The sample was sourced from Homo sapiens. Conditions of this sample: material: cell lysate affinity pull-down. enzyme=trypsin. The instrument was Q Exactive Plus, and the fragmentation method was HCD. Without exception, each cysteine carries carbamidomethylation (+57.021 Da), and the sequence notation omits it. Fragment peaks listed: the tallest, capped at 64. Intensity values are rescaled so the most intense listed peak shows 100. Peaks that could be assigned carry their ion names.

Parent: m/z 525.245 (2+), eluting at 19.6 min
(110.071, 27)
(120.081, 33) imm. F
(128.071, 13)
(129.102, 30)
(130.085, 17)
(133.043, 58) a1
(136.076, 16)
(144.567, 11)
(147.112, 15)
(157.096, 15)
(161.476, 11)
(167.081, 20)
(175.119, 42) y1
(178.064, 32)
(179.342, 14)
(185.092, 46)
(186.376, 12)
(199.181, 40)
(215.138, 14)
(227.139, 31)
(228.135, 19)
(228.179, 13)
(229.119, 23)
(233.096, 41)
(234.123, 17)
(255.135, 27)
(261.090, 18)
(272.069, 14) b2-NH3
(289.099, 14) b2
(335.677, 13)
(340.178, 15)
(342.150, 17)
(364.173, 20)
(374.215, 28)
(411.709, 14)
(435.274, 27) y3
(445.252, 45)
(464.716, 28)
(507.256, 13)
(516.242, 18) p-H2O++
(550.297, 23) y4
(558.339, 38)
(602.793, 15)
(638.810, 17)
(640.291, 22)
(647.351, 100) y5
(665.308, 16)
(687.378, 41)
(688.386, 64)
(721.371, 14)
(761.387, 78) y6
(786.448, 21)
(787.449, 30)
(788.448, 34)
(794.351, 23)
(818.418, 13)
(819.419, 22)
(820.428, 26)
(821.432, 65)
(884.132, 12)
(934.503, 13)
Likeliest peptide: CQNPDFLR
Confidence in the match: high
Mods: only the fixed ones
Chemical formula: C44H68N14O14S
Explained intensity: 25%
Cleavages seen: 5 of 7
Species: Homo sapiens